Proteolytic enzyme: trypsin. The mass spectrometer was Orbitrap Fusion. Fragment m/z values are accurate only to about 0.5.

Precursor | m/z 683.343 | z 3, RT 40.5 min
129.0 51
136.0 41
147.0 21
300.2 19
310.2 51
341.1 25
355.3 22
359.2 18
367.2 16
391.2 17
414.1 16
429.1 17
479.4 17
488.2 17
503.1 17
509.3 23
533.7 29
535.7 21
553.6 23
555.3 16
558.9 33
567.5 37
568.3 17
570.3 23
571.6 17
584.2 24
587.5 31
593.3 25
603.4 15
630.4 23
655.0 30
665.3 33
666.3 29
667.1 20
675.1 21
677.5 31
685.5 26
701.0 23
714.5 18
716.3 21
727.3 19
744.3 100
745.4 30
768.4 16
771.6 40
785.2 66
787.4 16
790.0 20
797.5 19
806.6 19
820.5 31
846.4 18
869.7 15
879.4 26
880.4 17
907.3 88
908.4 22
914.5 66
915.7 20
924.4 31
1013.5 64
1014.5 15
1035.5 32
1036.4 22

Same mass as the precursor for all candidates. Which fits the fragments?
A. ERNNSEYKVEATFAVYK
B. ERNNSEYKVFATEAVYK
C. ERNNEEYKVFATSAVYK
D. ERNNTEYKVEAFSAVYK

(D)
Matched b and y ions: 6 for A, 8 for B, 8 for C and 14 for D.

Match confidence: 0.99
Assignments: imm(Y) 136.0, y1 147.0, y2 310.2, y3-H2O 391.2, b8-H2O++ 509.3, b9-H2O++ 558.9, b9++ 568.3, y10++ 571.6, prec-H2O+++ 677.5, y6 714.5, a6 716.3, b6-NH3 727.3, b6 744.3, b6 isotope 745.4, y7-NH3 or y13++ 768.4, b13++ or y7 785.2, b14++ 820.5, a7 879.4, b7 907.3, b7 isotope 908.4, y8 914.5, y8 isotope 915.7, y9 1013.5, y9 isotope 1014.5, b8 1035.5, b8 isotope 1036.4